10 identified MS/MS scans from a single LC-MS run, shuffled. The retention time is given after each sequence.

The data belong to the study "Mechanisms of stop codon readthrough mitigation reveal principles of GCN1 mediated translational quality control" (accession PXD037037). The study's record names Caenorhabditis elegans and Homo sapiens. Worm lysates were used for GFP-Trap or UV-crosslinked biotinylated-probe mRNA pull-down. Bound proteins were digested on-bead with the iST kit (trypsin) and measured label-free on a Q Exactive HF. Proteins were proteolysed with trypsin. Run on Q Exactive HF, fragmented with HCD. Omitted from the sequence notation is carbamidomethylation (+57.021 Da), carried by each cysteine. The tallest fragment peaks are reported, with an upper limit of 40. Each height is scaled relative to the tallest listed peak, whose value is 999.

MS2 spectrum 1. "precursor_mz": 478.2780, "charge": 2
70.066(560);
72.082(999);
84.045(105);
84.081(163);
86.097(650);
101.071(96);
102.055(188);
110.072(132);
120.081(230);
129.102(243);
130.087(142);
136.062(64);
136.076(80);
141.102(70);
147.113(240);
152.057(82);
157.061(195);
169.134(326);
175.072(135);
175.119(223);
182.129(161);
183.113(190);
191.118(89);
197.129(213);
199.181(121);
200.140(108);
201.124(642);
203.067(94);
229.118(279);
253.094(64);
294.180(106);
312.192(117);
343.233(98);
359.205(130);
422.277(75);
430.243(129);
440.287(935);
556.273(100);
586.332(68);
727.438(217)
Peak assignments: Imm-P 70.066, Imm-V 72.082, Imm-E-H2O 84.045, Imm-K-NH3 84.081, Imm-E 102.055, y1-H2O 129.102, y1-NH3 130.087, y1 147.113, int(VP-CO) 169.134, int(VP) 197.129, a2 201.124, b2 229.118, int(VPP) 294.180, y6-NH3^2 312.192, y3 343.233, y4-H2O 422.277, y4 440.287, y7 727.438
Likeliest peptide: VESTVPPVK
Confidence: 98%
Retention time: 42.8 min

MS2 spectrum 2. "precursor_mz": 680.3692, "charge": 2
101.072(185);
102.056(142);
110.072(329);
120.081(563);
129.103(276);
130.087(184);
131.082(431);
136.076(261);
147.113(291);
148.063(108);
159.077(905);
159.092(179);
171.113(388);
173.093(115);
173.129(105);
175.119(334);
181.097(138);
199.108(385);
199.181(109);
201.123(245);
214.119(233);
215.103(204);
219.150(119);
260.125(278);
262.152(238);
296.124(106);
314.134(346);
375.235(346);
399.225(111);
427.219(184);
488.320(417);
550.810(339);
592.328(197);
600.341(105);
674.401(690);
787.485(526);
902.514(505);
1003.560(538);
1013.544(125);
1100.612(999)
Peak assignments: a2 131.082, b2 159.077, Imm-W 159.092, int(TP-CO) 171.113, int(AT) 173.093, int(LS-CO) 173.129, y1 175.119, int(TP-H2O) 181.097, int(TP) 199.108, int(LS) 201.123, b3 260.125, y2 262.152, int(PTD-H2O) 296.124, int(PTD) 314.134, y3 375.235, int(PTDL) 427.219, y4 488.320, y9^2 550.810, y10-H2O^2 592.328, y5 674.401, y6 787.485, y7 902.514, y8 1003.560, y9 1100.612
Likeliest peptide: SATPTDLWILSR
Confidence: 99%
Retention time: 139.0 min

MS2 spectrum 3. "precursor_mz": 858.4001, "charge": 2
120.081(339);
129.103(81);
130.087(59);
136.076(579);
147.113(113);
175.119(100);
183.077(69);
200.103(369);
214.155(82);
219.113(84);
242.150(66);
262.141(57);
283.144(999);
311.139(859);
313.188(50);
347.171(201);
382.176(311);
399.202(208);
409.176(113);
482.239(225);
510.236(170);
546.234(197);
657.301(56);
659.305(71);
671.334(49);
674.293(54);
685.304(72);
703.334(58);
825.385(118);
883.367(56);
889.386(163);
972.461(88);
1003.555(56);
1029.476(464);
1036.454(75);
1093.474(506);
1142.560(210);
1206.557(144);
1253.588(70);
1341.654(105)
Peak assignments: Imm-F 120.081, y1-H2O 129.103, y1-NH3 130.087, Imm-Y 136.076, y1 147.113, int(AQ) 200.103, int(QI-CO) 214.155, int(FA) 219.113, int(QI) 242.150, y2 262.141, a2 283.144, b2 311.139, int(AQI) 313.188, int(FAQ) 347.171, b3 382.176, y3 409.176, a4 482.239, b4 510.236, y4 546.234, y11-NH3^2 659.305, y12-CH4SO^2 671.334, y5 674.293, y12^2 703.334, y7-CH4SO 825.385, y7 889.386, y9-CH4SO 1029.476, y8 1036.454, y9 1093.474, y10-CH4SO 1142.560, y10 1206.557, y12-CH4SO 1341.654
Likeliest peptide: YFAQIGFSQQHM[Oxidation]DK
Confidence: 99%
Retention time: 79.5 min

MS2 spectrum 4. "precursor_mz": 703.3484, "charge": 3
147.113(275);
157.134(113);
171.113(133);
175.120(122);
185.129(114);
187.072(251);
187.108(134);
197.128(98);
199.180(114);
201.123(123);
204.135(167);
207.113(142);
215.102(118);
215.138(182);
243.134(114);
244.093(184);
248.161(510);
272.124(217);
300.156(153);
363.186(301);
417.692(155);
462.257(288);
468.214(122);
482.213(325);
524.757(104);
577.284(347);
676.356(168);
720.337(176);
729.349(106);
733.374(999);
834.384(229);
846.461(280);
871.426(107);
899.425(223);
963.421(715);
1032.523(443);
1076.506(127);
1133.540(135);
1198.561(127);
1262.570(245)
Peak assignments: y1 147.113, int(LG) 171.113, int(GE) 187.072, int(VD-CO) 187.108, int(VD) 215.102, int(LE-CO) 215.138, int(LE) 243.134, int(EN) 244.093, y2 248.161, int(GVD) 272.124, int(ELG) 300.156, y3 363.186, b7^2 417.692, y4 462.257, b8^2 482.213, y5 577.284, y6 676.356, b6 720.337, y7 733.374, b7 834.384, y8 846.461, b8-CH4SO 899.425, b8 963.421, y10 1032.523, b9 1076.506, b10 1133.540, b11 1262.570
Likeliest peptide: SM[Oxidation]SRLENELGELGVDVDTK
Confidence: 99%
Retention time: 117.5 min

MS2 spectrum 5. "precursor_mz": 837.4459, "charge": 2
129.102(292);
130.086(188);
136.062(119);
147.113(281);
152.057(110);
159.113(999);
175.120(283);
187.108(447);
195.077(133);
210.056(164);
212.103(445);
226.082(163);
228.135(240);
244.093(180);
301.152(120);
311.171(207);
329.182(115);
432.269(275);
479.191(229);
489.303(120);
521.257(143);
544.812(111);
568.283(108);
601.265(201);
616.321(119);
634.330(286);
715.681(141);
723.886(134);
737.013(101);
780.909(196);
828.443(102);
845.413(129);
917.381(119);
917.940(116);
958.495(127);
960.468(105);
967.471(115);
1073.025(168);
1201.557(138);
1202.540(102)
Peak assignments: y1 175.120, b2 228.135, b3-H2O 311.171, b3 329.182, y3 432.269, y9^2 544.812, b6-H2O 568.283, y5-H2O 616.321, y5 634.330, y13^2 723.886, y14^2 780.909, p-H2O^2 828.443, y7-NH3 845.413, y8-NH3 958.495
Likeliest peptide: INTAGELIIDSDRTR
Confidence: 99%
Retention time: 83.2 min

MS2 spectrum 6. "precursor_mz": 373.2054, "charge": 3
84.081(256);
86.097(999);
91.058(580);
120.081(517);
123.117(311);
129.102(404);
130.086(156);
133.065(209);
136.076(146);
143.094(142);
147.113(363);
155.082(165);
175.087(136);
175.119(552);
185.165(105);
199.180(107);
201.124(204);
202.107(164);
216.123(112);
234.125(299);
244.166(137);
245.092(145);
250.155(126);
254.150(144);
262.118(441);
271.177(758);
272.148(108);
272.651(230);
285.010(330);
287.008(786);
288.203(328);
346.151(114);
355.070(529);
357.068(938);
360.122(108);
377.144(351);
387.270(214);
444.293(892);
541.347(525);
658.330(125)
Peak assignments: Imm-L/I 86.097, Imm-F 120.081, int(PG) 155.082, y1 175.119, int(LS) 201.124, a2 234.125, b2-NH3 245.092, int(PGV) 254.150, b2 262.118, y5^2 271.177, y2 288.203, b3-NH3 360.122, b3 377.144, y3 387.270, y4 444.293, y5 541.347
Likeliest peptide: NFDLSPGVLR
Confidence: 99%
Retention time: 113.8 min

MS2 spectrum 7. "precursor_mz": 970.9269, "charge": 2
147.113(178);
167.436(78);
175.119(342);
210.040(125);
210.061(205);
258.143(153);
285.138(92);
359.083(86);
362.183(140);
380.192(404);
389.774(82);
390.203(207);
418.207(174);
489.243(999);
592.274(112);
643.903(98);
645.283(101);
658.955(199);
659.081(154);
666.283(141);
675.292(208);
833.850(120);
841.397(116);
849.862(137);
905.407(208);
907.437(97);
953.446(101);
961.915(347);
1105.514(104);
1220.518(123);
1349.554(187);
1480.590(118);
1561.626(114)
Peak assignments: y1 147.113, y2-H2O 258.143, b3-H2O 362.183, b3 380.192, y3 390.203, b5 592.274, b11-H2O^2 666.283, b11^2 675.292, y14^2 849.862, p-H2O^2 961.915, b9 1105.514, b10 1220.518, b11 1349.554, b12 1480.590, y13 1561.626
Likeliest peptide: ELHPDRNQDDEMANEK
Confidence: 99%
Retention time: 26.7 min

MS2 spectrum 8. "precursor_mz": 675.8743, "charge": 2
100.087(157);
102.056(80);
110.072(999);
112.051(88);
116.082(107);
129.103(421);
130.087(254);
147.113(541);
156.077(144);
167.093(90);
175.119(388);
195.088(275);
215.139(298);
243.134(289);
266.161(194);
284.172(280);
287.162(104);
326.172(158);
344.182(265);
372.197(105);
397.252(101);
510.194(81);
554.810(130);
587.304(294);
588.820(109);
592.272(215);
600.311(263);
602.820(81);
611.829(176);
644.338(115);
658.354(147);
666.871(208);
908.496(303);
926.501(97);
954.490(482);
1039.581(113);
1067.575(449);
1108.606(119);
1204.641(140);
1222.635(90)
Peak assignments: Imm-E 102.056, Imm-H 110.072, y1-H2O 129.103, y1-NH3 130.087, y1 147.113, a2 215.139, b2 243.134, y2-H2O 266.161, y2 284.172, b3-H2O 326.172, b3 344.182, y3 397.252, y9^2 554.810, b10^2 602.820, p-H2O^2 666.871, y7 908.496, a8 926.501, b8 954.490, a9 1039.581, b9 1067.575, y9 1108.606, b10 1204.641
Likeliest peptide: LETVPREEIHK
Confidence: 99%
Retention time: 38.0 min

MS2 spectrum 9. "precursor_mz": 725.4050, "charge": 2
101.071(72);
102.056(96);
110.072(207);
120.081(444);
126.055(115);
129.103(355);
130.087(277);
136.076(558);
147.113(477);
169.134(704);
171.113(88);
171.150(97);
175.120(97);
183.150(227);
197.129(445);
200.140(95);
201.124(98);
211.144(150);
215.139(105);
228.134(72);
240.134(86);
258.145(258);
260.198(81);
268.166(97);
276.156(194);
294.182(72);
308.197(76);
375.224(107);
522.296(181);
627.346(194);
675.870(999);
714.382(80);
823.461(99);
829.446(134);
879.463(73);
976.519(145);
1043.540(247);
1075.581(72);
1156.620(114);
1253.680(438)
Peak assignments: Imm-E 102.056, Imm-F 120.081, y1-H2O 129.103, y1-NH3 130.087, Imm-Y 136.076, y1 147.113, a2 169.134, int(LG) 171.113, int(PL-CO) 183.150, b2 197.129, int(TV) 201.124, int(PL) 211.144, y2-H2O 258.145, int(PLG) 268.166, y2 276.156, b3 294.182, int(PPL) 308.197, y3 375.224, y4 522.296, b6 627.346, y12^2 675.870, y7 823.461, b8 829.446, y9 1043.540, b10 1075.581, y10 1156.620, y11 1253.680
Likeliest peptide: VPPLGYTTVFVEK
Confidence: 99%
Retention time: 131.1 min

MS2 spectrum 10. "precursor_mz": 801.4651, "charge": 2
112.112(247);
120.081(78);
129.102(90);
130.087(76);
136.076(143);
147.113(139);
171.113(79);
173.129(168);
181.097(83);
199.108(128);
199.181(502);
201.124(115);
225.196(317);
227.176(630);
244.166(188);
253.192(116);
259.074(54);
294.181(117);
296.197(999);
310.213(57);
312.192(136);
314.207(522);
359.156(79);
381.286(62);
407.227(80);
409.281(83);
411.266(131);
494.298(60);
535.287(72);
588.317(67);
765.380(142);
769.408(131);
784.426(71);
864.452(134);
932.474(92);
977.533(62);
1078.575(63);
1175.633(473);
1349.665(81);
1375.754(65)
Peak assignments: y1-H2O 129.102, y1-NH3 130.087, Imm-Y 136.076, y1 147.113, int(PT-CO) 171.113, int(LS-CO) 173.129, int(PT-H2O) 181.097, int(PT) 199.108, a2 199.181, int(LS) 201.124, b2 227.176, y2 244.166, int(IPT-H2O) 294.181, b3-H2O 296.197, int(IPT) 312.192, b3 314.207, int(TEQ) 359.156, y3 407.227, b4-H2O 409.281, y4 535.287, y10^2 588.317, y6 765.380, y7 864.452, y8 977.533, y9 1078.575, y10 1175.633, y12 1375.754
Likeliest peptide: ILSIPTIVTEQYPK
Confidence: 99%
Retention time: 141.1 min